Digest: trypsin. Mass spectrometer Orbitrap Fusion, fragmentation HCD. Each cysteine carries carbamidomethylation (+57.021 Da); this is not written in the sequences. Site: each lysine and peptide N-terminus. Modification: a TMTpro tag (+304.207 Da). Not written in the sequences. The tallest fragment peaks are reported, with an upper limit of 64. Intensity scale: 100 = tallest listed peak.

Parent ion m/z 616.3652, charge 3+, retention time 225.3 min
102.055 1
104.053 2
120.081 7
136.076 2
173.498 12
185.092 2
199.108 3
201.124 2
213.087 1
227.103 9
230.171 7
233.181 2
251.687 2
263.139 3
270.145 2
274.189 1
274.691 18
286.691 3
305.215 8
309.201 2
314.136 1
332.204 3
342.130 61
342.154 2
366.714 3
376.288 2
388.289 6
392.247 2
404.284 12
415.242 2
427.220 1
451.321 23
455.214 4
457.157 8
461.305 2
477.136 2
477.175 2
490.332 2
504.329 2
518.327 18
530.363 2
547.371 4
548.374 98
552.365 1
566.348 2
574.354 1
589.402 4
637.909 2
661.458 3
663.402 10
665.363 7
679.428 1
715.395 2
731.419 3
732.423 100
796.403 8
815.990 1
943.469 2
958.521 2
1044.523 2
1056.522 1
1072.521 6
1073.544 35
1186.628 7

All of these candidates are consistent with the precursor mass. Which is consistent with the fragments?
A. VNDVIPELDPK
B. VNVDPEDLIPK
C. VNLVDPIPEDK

Option: B; peptide: VNVDPEDLIPK. Ion matches (b and y): 8 for A, 10 for B and 4 for C.

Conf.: near certain, 99%
Annotated peaks: [(102.055, "imm E"), (185.092, "internal-DP-28"), (199.108, "internal-PE-28"), (213.087, "internal-DP"), (227.103, "internal-PE"), (274.691, "y2^2+"), (305.215, "whole tag"), (342.130, "internal-DPE"), (376.288, "a1"), (404.284, "b1"), (451.321, "y1"), (455.214, "internal-PEDL"), (457.157, "internal-DPED"), (490.332, "a2"), (518.327, "b2"), (530.363, "y2-18"), (548.374, "y2"), (589.402, "a3"), (661.458, "y3"), (715.395, "b4-17"), (732.423, "b4"), (958.521, "b6"), (1056.522, "b7-17"), (1073.544, "b7"), (1186.628, "b8")]